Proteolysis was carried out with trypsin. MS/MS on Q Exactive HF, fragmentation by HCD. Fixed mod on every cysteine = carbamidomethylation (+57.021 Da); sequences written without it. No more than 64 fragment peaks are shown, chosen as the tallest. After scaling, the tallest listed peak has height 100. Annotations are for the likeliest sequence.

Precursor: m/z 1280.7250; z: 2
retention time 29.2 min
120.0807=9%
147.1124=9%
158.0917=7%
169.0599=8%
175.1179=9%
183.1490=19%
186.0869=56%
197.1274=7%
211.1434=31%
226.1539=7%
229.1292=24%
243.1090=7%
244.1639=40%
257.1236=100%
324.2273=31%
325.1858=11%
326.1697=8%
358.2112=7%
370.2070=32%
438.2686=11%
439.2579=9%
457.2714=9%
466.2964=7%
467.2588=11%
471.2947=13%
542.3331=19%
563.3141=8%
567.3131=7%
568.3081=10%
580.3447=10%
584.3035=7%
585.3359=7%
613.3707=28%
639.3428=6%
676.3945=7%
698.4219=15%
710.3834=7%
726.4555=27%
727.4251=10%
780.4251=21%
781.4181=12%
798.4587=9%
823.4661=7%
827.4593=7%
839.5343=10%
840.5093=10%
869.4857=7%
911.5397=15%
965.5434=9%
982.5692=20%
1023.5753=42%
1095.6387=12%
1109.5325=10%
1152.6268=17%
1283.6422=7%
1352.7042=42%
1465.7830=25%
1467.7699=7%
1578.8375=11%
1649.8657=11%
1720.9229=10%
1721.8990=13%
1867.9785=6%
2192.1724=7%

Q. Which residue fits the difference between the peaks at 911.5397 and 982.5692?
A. The separation is 71.0295, consistent with alanine (A) at residue mass 71.0371.

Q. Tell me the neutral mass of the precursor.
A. Applying (m/z − 1.00728) × 2 yields 2559.435 Da.

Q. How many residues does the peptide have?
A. 24 residues long.

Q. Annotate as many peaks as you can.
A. 147.1124 y1, 244.1639 y2, 457.2714 y4, 585.3359 y5, 698.4219 y6, 827.4593 y7, 1023.5753 y9, 1152.6268 y10, 1352.7042 y12, 1465.7830 y13, 1720.9229 y16, 186.0869 b2, 257.1236 b3, 370.2070 b4, 467.2588 b5, 580.3447 b6, 840.5093 b8, 911.5397 b9, 982.5692 b10, 1095.6387 b11, 226.1539 y2-H2O, 568.3081 y5-NH3, 781.4181 y14-NH3(2+), 169.0599 b2-NH3, 563.3141 b6-NH3, 676.3945 b7-NH3, 823.4661 b8-NH3, 965.5434 b10-NH3, 158.0917 a2, 229.1292 a3, 183.1490 internal LP-CO, 197.1274 internal PV, 211.1434 internal LP, 243.1090 internal QN, 324.2273 internal LPI, 326.1697 internal EPV, 471.2947 internal PILF, 542.3331 internal PILFA, 567.3131 internal PVELQ, 613.3707 internal PILFAA, 120.0807 immonium F

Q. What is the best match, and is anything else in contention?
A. NAALPILFAALLAEEPVELQNVPK 99%

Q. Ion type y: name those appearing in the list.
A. y1, y2, y4, y5, y6, y7, y9, y10, y12, y13 and y16.

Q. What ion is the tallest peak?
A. m/z 257.1236 is identified as b3, representing the first 3 residues (NAA), charge 1+.

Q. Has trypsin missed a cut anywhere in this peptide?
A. None present.